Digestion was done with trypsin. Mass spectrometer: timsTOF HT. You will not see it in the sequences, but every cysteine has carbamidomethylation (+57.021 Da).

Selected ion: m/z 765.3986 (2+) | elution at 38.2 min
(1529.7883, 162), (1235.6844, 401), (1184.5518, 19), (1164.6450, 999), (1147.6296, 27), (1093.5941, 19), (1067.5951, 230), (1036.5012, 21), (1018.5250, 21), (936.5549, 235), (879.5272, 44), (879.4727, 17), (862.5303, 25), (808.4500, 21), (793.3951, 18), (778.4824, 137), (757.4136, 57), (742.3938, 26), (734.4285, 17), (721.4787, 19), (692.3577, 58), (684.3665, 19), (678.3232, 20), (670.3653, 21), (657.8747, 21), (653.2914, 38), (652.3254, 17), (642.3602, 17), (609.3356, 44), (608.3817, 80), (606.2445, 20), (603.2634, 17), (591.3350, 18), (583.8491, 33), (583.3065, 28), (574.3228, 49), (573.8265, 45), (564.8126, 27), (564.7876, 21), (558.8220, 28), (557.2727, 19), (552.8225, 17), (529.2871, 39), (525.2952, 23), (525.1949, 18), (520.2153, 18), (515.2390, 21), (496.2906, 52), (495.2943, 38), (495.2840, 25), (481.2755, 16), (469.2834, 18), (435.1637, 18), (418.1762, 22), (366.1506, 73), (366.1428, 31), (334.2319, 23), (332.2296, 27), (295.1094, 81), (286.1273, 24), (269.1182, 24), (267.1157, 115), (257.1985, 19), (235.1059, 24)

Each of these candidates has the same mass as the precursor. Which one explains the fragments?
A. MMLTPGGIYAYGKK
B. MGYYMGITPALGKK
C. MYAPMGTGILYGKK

C, namely MYAPMGTGILYGKK. Totals of matched b and y ions: 2 for A, 1 for B and 11 for C.

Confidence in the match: almost certain, 99%
Assignments:
  1164.6450 y_11
  1235.6844 y_12
  936.5549 y_9
  1067.5951 y_10
  1529.7883 p
  778.4824 y_7
  267.1157 a_2
  295.1094 b_2
  608.3817 y_5
  366.1506 b_3
  574.3228 y_11-H2O 2+ M+1
  573.8265 y_11-H2O 2+
  609.3356 y_12-H2O 2+
  879.5272 y_8
  495.2943 y_4
  332.2296 y_3
  1147.6296 y_11-NH3
  235.1059 int YA
  525.2952 y_10-H2O 2+
  257.1985 y_2-H2O
  557.2727 int PMGTGI